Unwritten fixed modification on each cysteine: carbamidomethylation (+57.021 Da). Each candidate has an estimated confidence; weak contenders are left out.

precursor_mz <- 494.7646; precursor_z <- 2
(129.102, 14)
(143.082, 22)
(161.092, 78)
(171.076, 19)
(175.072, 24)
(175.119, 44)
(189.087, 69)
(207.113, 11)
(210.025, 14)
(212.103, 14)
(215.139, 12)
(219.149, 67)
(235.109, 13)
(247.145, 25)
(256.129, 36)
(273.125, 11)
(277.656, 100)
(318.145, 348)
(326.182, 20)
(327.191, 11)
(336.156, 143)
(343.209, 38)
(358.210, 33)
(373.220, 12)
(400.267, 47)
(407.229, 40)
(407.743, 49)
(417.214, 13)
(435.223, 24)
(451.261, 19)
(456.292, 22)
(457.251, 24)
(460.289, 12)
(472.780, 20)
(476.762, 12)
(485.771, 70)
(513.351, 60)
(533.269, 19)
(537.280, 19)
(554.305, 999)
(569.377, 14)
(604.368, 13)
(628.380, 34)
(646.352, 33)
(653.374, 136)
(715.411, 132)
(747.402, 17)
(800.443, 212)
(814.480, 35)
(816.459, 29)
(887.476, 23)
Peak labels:
175.119 → y1
343.209 → y3
457.251 → y4
554.305 → y5
277.656 → y5 2+
653.374 → y6
327.191 → y6 2+
800.443 → y7
887.476 → y8
189.087 → b2
336.156 → b3
435.223 → b4
326.182 → y3-NH3
537.280 → y5-NH3
171.076 → b2-H2O
318.145 → b3-H2O
417.214 → b4-H2O
161.092 → a2
407.229 → a4
207.113 → internal SF-CO
212.103 → internal PN
219.149 → internal FV-CO
235.109 → internal SF
247.145 → internal FV
Top candidate: TSFVPNPAR
Assignment confidence: very high, 99%
Close rivals: none
Formula: C44H69N13O13
Precursor mass error: +0.9 ppm
Share of listed intensity explained: 75%
Residues whose order the peaks leave open: P7-A8

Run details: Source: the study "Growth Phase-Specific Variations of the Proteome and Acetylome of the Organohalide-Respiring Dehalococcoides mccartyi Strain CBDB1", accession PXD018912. In terms of species, the sample is from Dehalococcoides mccartyi CBDB1. Recorded for this sample: strain: CBDB1; material: cells; medium: carbonate-buffered synthetic medium with acetate, hydrogen and 1,2,3-trichlorobenzene. The proteins had been digested by trypsin.